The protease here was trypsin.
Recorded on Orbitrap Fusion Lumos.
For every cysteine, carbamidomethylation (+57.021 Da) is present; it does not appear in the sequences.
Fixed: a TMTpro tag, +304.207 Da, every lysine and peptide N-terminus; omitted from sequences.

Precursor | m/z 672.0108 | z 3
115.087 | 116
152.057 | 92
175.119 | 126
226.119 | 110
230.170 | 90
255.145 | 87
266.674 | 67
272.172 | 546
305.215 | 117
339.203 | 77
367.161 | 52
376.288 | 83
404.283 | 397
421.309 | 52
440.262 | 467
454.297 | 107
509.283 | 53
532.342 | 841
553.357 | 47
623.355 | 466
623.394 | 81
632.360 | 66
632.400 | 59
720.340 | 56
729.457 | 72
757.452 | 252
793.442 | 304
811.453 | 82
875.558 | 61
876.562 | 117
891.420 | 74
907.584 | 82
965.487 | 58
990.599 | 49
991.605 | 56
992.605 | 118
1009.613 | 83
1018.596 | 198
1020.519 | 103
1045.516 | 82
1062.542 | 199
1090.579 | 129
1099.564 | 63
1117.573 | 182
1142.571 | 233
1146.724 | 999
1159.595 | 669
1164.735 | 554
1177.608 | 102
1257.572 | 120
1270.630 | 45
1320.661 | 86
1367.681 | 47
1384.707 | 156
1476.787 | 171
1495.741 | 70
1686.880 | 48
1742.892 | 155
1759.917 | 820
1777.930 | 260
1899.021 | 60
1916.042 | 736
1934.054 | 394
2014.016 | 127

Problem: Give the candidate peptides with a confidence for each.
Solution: VQPQPPGDAGRS[Phospho]PAPR (99%)

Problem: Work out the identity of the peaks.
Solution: 532.342 b2, 1159.595 y12-H3PO4, 272.172 y2, 440.262 y4, 404.283 b1, 793.442 y8-H3PO4, 757.452 b4, 1062.542 y11-H3PO4, 1476.787 b12-H3PO4, 1384.707 y14-H3PO4, 2014.016 prec, 175.119 y1, 1257.572 y12, 305.215 tag ion, 1177.608 b9-NH3, 255.145 y2-NH3, 376.288 a1, 891.420 y8, 729.457 a4, 965.487 y10-H3PO4, 509.283 y5-H3PO4, 367.161 int PPGD

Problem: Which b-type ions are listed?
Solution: b1, b2 and b4.